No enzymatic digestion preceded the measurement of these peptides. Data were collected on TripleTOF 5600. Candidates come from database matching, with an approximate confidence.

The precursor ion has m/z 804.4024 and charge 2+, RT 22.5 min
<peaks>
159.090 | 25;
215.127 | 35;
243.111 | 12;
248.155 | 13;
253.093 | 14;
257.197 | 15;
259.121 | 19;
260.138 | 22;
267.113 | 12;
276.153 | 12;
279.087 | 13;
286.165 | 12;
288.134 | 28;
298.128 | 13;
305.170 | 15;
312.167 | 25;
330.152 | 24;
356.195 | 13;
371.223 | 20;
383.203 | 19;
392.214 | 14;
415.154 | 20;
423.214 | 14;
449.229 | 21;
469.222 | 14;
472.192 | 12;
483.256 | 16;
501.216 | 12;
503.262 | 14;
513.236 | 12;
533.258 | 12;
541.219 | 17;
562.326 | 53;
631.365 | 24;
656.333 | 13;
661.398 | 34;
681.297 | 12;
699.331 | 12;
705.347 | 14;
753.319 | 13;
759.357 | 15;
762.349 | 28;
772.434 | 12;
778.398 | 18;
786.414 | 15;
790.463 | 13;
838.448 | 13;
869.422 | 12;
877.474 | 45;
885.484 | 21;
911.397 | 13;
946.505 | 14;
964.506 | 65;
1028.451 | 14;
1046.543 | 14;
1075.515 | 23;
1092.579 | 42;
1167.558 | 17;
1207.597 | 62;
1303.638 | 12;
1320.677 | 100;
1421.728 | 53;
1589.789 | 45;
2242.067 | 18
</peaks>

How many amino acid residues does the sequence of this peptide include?
It contains 15 residues.

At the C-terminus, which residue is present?
T, that is, threonine.

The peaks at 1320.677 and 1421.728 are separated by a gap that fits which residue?
The separation is 101.051, consistent with threonine (T) at residue mass 101.048.

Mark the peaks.
mz,ion
159.090,imm. W
260.138,a2+
288.134,b2+
383.203,b3-H2O+
392.214,y4+
449.229,y5+
562.326,y6+
661.398,y7+
772.434,y8-H2O+
877.474,y9+
946.505,y10-H2O+
964.506,y10+
1075.515,y11-NH3+
1092.579,y11+
1207.597,y12+
1303.638,b12+
1320.677,y13+
1421.728,y14+

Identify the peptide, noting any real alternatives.
- WTLDQSSEVLGSGKT | 99%

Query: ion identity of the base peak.
The peak at m/z 1320.677 comes from y13+, that is, the last 13 residues (LDQSSEVLGSGKT), charge 1+.

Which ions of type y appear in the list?
y4, y5, y6, y7, y9, y10, y11, y12, y13 and y14.

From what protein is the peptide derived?
Interleukin-12 subunit beta (IL12B, P29460), residues 60 to 74.